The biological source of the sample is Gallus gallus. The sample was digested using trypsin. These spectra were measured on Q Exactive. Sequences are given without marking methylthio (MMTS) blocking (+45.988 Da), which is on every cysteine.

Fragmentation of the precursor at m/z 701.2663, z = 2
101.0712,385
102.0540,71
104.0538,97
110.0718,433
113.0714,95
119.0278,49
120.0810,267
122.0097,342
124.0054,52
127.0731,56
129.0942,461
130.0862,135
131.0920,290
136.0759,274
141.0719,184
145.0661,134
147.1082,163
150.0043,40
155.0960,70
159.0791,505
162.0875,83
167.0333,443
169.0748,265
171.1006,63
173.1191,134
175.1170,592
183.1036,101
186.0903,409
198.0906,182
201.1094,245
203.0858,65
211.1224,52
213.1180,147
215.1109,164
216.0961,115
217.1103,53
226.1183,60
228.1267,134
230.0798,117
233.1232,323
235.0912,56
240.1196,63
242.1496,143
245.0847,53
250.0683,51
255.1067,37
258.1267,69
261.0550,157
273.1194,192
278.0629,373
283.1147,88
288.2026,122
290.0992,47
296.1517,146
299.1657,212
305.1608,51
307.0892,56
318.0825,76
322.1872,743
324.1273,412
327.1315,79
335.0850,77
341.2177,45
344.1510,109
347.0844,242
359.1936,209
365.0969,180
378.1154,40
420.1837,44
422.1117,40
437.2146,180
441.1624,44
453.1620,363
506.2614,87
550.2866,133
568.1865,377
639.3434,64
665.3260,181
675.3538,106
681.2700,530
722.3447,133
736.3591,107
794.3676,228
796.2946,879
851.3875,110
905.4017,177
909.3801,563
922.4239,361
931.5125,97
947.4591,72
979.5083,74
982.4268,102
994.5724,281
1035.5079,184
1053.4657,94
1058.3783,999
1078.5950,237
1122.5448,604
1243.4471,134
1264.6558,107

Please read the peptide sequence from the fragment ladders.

With a charge of 2+, the precursor at m/z 701.2663 amounts to 1400.518 Da as a neutral molecule.

From a start of water plus a proton (19.018), the y ions read from the C-terminal end:
y1 175.1170: +156.0992 = R
y3 453.1620: +278.0450 = a gap that may be C(+45.99) + E (this step gives no order)
y4 568.1865: +115.0245 = D
y5 681.2700: +113.0835 = L/I
y6 796.2946: +115.0246 = D
y7 909.3801: +113.0855 = L/I
y8 1058.3783: +148.9982 = C(+45.99)
y10 1243.4471: +185.0688 = a gap that may be A + N, or G + Q (this step gives no order)
Between the last y ion and the whole peptide (MH+): 158.08 = a gap that may be A + S, or G + T (this step gives no order)

b series, read from the N-terminus, beginning at a proton (1.007):
b2 159.0791: +158.0718 = a gap that may be A + S, or G + T (this step gives no order)
b3 216.0961: +57.0170 = G
b4 344.1510: +128.0549 = Q

These steps get as far as [158.0718 Da]GQCLDLD[278.0450 Da]R, leaving the gaps open. I and L are not distinguished.

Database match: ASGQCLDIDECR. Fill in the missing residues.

158.0718 Da is AS, whose residues add up to 158.069.
278.0450 Da is EC(+45.99), whose residues add up to 278.039.
Peptide mass: 1400.519 Da (calculated).

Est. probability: 99%
Identified fragments: {"Imm-Q": 101.0712, "Imm-E": 102.0540, "b2": 159.0791, "y1": 175.1170, "b3-H2O": 198.0906, "b3": 216.0961, "internal SGQ-H2O": 255.1067, "internal SGQ": 273.1194, "y2-NH3": 307.0892, "b4-NH3": 327.1315, "internal GQC": 335.0850, "b4": 344.1510, "internal CLD": 378.1154, "y3": 453.1620, "y4": 568.1865, "y5": 681.2700, "y6": 796.2946, "y7": 909.3801, "y8": 1058.3783, "y10": 1243.4471}
Probable second peptide in the scan: MKPVSSSNDVAMDALDFDR (3+), giving y3 437.2146, y5 665.3260, y6 736.3591, y7 851.3875, y8 982.4268, y9 1053.4657